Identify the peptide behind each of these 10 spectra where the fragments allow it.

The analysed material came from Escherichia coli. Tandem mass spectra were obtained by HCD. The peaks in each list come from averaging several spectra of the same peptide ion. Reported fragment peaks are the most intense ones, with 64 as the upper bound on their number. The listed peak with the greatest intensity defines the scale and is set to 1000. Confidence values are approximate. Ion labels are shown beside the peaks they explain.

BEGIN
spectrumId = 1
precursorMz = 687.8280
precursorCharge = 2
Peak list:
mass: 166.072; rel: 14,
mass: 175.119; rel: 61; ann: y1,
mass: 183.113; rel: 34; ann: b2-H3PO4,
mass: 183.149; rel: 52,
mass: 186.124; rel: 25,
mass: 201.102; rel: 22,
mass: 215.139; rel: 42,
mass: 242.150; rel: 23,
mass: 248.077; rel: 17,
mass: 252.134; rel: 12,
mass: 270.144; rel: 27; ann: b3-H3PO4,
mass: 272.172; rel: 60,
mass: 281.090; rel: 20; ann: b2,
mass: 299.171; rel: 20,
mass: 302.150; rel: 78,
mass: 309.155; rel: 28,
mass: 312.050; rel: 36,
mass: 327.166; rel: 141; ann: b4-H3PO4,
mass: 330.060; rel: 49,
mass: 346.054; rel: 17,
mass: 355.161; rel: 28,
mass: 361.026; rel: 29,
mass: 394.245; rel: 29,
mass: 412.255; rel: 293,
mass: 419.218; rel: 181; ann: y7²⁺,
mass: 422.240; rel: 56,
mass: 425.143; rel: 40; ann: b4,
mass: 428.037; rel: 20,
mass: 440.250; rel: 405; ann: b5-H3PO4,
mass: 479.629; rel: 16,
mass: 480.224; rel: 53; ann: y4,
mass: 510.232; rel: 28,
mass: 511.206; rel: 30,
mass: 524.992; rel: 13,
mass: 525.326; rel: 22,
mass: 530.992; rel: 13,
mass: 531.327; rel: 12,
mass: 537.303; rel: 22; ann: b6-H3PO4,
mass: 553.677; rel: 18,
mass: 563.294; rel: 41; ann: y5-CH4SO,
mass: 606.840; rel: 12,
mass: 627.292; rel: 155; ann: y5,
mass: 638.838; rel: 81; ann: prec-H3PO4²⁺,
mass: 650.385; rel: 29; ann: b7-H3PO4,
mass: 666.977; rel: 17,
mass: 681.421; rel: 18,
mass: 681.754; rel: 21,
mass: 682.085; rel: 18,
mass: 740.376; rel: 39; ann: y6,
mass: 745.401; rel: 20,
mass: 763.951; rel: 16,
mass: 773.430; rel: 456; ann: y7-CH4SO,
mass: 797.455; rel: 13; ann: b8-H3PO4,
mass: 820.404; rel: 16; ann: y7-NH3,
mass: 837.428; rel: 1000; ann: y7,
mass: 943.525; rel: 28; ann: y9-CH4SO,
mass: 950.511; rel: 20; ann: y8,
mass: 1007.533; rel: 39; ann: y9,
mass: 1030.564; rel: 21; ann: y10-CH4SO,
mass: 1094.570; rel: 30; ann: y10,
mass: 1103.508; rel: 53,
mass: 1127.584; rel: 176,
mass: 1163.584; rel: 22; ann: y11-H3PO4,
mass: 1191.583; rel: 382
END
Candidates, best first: {"IS[Phospho]SGLPIFAM[Oxidation]SR": "98%"}
Mods: phosphorylation on S2 and oxidation on M10
Calculated monoisotopic mass: 1373.6414 Da
Backbone bonds with an ion: 8 of 11
Order not shown by the fragments: I1-S2, A9-S11

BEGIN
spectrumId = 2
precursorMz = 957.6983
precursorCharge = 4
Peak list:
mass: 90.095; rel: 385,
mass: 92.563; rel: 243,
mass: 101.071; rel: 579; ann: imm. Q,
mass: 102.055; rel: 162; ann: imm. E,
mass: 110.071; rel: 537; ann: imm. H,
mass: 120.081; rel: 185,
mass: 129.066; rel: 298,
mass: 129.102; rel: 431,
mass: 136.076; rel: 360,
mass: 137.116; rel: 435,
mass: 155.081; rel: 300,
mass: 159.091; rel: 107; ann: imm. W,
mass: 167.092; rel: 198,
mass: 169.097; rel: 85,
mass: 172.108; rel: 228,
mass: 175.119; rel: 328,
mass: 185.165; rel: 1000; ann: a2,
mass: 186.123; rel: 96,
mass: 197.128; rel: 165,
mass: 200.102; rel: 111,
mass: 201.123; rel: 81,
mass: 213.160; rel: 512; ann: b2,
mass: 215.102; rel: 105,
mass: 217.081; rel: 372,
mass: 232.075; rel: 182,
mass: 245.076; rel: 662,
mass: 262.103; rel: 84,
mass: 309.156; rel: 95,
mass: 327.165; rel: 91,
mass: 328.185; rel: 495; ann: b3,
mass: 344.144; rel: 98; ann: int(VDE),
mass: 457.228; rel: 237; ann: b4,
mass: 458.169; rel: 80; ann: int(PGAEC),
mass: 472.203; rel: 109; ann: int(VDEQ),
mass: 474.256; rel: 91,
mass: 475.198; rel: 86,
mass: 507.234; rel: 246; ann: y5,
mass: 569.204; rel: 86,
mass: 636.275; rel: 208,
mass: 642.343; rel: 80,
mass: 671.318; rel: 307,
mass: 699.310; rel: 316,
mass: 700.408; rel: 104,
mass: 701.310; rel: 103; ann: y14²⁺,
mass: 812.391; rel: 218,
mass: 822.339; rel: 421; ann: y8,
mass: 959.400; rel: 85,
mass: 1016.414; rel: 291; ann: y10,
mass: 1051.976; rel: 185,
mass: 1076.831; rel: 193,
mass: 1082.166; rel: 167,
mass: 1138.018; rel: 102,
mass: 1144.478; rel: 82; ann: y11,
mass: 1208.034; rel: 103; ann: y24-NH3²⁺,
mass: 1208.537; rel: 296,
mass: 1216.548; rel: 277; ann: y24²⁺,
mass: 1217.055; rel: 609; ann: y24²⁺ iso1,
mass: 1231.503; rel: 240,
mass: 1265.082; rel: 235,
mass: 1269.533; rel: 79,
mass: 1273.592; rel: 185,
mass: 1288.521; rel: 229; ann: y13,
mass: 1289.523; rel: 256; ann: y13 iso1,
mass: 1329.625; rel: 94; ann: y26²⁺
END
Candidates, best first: {"IVDEQPGAECQLIGTATGKQSNWLSGQHGEEGGSMRG": "90%"}
Mods: none
Calculated monoisotopic mass: 3826.7639 Da
Backbone bonds with an ion: 11 of 36
Order not shown by the fragments: I1-V2, Q5-Q11, G14-W23, S25-G26, H28-G29, E30-G32, G33-G37

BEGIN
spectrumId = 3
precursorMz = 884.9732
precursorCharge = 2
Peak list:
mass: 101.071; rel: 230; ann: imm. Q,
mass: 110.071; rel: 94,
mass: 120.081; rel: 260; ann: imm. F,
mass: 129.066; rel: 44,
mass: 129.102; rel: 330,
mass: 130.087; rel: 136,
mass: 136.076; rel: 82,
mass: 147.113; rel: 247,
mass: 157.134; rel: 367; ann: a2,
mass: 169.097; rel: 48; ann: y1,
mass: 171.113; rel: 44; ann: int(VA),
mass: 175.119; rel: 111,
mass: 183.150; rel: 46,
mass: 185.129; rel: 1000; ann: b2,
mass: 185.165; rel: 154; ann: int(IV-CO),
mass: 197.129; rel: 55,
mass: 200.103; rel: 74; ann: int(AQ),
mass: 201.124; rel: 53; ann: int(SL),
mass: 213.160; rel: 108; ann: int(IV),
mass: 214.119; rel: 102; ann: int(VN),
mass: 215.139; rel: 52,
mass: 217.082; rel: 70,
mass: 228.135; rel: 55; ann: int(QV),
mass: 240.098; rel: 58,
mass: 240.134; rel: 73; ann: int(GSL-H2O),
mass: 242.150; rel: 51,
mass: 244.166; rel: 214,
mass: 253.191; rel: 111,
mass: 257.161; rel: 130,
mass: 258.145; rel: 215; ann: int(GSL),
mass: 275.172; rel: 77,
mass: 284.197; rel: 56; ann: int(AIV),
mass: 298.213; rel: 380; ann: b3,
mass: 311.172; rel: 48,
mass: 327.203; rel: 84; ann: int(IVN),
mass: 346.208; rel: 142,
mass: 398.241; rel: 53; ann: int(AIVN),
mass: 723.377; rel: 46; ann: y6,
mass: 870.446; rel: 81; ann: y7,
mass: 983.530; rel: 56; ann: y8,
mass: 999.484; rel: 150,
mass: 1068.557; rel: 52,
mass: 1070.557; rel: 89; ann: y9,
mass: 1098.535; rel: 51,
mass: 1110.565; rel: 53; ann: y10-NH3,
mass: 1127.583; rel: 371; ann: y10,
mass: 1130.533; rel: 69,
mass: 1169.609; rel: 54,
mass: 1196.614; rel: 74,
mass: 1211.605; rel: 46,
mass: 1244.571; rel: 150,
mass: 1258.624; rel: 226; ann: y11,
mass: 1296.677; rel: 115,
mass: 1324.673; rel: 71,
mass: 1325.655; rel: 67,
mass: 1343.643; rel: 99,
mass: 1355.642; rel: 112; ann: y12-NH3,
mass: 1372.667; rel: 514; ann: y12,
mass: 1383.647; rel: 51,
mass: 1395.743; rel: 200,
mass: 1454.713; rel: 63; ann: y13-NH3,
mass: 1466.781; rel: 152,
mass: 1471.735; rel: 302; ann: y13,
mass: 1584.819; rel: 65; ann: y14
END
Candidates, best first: {"IAIVNMGSLFQQVAQK with a sodium ion in place of a proton (+21.982 Da); the site is not settled": "99%"}

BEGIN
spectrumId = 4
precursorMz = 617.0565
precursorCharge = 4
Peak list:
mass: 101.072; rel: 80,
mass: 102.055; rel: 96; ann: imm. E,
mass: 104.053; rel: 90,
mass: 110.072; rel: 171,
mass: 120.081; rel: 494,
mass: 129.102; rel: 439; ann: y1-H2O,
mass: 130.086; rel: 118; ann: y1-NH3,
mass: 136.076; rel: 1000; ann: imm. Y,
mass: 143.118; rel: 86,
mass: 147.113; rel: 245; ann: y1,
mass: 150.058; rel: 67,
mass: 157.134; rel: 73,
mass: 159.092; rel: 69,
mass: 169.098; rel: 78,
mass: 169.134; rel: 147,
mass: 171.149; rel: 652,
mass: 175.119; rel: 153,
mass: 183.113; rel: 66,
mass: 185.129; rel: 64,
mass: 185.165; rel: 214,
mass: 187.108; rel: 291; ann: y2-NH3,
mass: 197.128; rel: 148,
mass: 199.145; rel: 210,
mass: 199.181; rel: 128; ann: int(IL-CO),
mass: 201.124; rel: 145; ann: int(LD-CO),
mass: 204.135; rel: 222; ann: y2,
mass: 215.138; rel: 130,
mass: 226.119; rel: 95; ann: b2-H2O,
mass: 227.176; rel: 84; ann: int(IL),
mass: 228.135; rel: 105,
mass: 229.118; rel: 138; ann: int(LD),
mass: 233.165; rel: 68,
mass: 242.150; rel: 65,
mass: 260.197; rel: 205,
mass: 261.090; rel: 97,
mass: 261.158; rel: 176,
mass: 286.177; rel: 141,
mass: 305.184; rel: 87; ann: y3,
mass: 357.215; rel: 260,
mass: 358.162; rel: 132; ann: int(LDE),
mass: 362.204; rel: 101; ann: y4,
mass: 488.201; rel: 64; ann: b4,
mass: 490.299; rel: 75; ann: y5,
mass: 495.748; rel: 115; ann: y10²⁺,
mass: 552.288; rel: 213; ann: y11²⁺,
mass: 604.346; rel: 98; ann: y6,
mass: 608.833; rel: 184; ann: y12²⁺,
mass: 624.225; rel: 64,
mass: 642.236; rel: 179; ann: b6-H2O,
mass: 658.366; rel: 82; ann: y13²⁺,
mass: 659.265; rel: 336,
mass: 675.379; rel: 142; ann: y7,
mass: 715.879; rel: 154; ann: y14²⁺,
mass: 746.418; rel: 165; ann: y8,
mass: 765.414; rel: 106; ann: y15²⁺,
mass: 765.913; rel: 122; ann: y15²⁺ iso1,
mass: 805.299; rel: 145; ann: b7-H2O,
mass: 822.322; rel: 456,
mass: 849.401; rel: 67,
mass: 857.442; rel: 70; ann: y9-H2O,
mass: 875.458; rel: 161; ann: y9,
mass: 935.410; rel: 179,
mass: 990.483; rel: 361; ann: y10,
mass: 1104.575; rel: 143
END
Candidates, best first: {"KDEDGN[Deamidated]YLVDVILDEAANKGTGK": "99%"}
Mods: deamidation on N6
Calculated monoisotopic mass: 2464.1969 Da
Backbone bonds with an ion: 16 of 22
Order not shown by the fragments: K1-D4, G5-L8

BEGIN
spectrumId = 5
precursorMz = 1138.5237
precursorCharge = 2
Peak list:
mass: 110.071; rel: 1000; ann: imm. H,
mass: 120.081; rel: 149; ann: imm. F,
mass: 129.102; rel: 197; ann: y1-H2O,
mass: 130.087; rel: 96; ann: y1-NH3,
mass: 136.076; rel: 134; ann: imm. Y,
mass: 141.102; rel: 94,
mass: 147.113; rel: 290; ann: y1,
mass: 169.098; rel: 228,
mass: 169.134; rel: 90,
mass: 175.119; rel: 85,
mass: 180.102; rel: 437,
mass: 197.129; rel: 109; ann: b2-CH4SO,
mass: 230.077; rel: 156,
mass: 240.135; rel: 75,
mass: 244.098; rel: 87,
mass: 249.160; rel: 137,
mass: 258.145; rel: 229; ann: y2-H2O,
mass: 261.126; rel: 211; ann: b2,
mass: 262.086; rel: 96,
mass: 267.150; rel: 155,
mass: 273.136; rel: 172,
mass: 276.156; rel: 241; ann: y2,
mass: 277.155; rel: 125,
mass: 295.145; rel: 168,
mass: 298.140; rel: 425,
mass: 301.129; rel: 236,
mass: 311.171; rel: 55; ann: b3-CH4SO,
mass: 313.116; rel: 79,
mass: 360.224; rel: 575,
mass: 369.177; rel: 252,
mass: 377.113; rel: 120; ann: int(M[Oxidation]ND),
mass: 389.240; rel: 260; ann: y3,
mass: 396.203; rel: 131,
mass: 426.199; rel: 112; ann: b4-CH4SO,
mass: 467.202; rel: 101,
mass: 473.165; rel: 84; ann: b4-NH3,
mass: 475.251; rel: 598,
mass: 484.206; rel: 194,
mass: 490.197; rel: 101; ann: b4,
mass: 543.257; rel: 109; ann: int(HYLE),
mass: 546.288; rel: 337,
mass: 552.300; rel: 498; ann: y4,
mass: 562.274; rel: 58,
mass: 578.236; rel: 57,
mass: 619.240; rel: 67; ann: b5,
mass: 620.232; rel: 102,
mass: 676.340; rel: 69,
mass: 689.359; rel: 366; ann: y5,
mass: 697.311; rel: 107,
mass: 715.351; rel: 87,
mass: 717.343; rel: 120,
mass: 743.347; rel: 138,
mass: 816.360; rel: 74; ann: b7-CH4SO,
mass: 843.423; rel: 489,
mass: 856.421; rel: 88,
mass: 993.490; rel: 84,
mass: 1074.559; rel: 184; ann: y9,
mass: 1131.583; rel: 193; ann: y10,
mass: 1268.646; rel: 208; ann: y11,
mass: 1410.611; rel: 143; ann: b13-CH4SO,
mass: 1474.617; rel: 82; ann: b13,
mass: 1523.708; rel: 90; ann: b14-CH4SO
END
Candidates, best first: {"IM[Oxidation]NDENFQHGGTNIHYLEK": "99%"}
Mods: oxidation on M2
Calculated monoisotopic mass: 2275.0328 Da
Backbone bonds with an ion: 12 of 18
Order not shown by the fragments: I1-M2, N3-D4, N6-Q8, G11-N13

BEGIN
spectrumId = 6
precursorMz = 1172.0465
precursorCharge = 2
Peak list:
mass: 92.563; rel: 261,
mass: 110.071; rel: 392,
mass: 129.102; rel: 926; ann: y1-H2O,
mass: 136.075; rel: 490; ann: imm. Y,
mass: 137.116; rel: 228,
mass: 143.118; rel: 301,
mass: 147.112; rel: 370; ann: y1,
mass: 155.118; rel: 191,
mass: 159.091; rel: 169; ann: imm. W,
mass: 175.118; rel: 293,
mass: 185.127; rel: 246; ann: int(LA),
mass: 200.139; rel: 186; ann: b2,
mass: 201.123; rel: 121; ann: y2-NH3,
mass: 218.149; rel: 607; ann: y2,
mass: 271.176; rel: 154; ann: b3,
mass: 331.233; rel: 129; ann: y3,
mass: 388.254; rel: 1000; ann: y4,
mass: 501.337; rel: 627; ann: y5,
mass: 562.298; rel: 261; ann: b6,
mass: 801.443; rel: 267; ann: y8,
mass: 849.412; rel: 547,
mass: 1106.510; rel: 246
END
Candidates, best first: {"KAAAGYSNCCKDSGWGQDIGLAK": "90%"}
Mods: none
Calculated monoisotopic mass: 2342.0784 Da
Backbone bonds with an ion: 9 of 22
Order not shown by the fragments: K1-A2, A4-Y6, S7-W15, G16-D18

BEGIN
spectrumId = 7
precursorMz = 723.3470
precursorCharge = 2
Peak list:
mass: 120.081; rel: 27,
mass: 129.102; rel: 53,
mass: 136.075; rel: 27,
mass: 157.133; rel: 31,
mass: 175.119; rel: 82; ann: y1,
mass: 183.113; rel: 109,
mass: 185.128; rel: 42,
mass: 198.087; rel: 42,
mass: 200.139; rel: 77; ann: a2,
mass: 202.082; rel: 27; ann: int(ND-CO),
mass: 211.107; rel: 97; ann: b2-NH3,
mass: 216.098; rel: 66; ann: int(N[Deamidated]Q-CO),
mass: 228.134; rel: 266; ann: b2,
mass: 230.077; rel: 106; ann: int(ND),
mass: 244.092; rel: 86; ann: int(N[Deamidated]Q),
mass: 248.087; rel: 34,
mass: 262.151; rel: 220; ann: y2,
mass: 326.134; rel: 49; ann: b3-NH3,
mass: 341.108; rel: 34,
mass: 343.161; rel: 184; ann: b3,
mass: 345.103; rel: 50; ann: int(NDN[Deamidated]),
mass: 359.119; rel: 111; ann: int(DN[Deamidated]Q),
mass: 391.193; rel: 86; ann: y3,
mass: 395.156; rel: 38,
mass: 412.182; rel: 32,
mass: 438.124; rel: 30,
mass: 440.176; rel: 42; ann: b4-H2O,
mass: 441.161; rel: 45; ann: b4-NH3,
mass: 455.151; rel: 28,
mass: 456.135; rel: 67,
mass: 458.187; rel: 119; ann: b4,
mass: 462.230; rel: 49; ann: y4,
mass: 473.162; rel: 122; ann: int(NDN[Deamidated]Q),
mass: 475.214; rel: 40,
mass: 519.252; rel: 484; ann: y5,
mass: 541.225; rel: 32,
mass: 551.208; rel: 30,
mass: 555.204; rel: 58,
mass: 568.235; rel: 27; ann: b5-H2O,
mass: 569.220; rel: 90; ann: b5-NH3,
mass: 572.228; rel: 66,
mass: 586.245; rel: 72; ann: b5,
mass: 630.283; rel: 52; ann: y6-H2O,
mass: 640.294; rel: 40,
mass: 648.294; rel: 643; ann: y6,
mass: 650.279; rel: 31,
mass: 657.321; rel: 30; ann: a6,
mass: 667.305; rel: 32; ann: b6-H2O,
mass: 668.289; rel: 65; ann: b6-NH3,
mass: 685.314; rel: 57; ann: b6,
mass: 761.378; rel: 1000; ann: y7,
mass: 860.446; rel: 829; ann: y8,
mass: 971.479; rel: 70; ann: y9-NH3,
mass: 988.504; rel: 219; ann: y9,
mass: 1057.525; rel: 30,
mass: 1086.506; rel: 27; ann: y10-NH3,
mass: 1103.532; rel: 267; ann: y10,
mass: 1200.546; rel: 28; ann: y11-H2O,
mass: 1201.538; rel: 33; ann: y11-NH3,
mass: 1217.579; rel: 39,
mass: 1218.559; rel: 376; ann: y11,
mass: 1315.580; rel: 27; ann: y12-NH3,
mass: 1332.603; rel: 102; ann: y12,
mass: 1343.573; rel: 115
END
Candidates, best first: {"INDN[Deamidated]QVIEGAESR": "99%"}
Mods: deamidation on N4
Calculated monoisotopic mass: 1444.6794 Da
Backbone bonds with an ion: 12 of 12
Order not shown by the fragments: none

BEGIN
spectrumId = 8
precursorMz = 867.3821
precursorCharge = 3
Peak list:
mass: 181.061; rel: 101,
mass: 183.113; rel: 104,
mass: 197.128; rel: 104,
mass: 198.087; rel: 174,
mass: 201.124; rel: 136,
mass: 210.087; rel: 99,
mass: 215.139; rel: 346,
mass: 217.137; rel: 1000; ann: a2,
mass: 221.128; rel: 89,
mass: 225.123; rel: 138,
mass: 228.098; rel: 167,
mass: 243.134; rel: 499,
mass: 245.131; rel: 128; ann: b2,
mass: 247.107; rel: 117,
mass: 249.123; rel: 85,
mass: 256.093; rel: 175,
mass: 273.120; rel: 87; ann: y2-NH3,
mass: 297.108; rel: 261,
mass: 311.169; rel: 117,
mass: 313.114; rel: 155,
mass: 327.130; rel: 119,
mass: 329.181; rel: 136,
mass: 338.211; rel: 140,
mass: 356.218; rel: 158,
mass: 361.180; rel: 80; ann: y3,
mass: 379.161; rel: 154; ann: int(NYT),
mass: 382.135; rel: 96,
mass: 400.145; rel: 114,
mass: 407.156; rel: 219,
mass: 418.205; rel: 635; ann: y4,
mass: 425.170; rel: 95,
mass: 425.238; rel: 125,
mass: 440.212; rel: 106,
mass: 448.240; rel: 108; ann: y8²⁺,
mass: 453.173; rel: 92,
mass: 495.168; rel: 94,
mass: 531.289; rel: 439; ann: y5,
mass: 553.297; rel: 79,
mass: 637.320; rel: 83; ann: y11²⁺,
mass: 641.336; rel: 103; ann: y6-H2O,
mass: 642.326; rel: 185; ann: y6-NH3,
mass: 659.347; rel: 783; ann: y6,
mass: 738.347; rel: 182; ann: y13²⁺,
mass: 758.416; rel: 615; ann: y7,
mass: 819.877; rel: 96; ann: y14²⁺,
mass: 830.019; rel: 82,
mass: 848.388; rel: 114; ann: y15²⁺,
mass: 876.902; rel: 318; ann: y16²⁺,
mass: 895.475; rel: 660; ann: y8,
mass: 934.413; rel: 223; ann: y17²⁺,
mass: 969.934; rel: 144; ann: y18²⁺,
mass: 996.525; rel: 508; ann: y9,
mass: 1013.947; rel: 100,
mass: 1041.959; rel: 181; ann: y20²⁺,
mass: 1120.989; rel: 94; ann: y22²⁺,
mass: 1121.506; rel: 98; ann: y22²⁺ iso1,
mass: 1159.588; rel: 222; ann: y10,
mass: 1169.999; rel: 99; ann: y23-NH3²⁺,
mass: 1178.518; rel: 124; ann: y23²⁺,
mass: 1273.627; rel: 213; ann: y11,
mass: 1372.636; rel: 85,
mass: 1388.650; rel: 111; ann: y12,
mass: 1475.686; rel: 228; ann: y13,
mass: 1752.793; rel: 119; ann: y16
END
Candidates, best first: {"IMN[Deamidated]GTGSADGGYSDNYTHVQIGADR": "99%"}
Mods: deamidation on N3
Calculated monoisotopic mass: 2599.1245 Da
Backbone bonds with an ion: 19 of 24
Order not shown by the fragments: I1-M2, G4-T5, G6-S7, A23-R25

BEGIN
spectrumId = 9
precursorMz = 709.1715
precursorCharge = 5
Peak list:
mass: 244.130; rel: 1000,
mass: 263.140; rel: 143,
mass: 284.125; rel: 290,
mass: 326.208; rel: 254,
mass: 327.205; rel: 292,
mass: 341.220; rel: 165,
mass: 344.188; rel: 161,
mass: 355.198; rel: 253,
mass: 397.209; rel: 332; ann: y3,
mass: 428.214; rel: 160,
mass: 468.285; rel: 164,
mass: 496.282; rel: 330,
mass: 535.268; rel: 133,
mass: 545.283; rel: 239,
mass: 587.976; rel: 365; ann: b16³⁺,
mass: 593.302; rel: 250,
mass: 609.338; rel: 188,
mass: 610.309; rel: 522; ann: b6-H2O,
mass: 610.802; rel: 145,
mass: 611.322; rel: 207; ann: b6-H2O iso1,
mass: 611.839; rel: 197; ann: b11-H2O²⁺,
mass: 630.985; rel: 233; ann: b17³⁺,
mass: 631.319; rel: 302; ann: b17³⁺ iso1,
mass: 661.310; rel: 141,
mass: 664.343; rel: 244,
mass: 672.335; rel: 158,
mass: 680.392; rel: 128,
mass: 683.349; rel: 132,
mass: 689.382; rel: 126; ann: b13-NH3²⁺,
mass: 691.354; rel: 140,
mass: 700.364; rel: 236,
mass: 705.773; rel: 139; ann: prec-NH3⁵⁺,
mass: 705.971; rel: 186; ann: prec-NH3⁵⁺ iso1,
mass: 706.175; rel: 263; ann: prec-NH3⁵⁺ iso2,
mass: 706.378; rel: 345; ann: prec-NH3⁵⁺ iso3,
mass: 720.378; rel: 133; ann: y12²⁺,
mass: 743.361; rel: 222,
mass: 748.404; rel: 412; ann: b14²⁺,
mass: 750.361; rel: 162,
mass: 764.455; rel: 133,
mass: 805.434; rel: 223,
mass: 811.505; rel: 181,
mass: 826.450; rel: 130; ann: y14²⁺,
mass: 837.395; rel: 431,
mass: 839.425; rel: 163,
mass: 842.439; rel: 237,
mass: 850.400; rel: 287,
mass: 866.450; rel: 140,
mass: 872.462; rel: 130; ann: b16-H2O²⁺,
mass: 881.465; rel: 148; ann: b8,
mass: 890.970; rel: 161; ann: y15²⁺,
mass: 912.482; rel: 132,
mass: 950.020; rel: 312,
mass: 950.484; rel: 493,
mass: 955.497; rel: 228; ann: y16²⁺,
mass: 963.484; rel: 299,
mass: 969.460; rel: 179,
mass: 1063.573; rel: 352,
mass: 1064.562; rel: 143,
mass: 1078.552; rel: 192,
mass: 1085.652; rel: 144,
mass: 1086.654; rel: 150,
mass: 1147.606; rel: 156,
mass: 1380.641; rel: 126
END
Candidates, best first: {"IADRGDRPFVLGPTHEEVITDLIRN[Deamidated]ELSSYK": "60%"}

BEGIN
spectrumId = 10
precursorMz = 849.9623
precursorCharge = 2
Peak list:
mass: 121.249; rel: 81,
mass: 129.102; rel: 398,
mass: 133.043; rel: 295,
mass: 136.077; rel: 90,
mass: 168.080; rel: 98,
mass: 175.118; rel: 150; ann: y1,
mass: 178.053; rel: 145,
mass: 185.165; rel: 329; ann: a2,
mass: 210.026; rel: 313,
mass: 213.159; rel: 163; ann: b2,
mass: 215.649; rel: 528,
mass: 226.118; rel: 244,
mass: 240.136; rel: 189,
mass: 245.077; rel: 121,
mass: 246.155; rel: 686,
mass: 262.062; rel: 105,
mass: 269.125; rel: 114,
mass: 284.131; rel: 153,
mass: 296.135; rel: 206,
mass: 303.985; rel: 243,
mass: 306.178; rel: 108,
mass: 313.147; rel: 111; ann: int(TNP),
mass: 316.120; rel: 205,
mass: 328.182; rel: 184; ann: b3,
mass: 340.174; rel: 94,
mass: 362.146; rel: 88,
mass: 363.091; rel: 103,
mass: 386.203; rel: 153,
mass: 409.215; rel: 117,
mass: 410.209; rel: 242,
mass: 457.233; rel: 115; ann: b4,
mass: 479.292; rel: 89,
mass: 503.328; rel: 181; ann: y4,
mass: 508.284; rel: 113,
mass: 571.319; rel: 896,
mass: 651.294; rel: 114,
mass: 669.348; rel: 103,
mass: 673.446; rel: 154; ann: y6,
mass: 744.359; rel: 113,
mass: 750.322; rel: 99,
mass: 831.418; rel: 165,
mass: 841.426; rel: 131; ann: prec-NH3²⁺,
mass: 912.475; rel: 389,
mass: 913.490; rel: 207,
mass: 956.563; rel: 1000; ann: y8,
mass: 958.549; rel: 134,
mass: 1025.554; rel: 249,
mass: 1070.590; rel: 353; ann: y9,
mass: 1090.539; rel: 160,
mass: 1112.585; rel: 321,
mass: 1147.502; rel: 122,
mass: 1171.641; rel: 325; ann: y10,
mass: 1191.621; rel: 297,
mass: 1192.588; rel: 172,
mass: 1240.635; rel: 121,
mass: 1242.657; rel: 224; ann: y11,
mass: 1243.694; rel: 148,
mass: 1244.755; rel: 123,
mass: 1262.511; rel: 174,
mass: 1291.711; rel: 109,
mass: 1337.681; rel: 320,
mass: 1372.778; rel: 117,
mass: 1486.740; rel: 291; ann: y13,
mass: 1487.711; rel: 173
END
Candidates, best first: {"IVDEATNPWGIKVTR": "99%"}
Mods: none
Calculated monoisotopic mass: 1697.9101 Da
Backbone bonds with an ion: 9 of 14
Order not shown by the fragments: I1-V2, P8-W9, G10-I11, K12-T14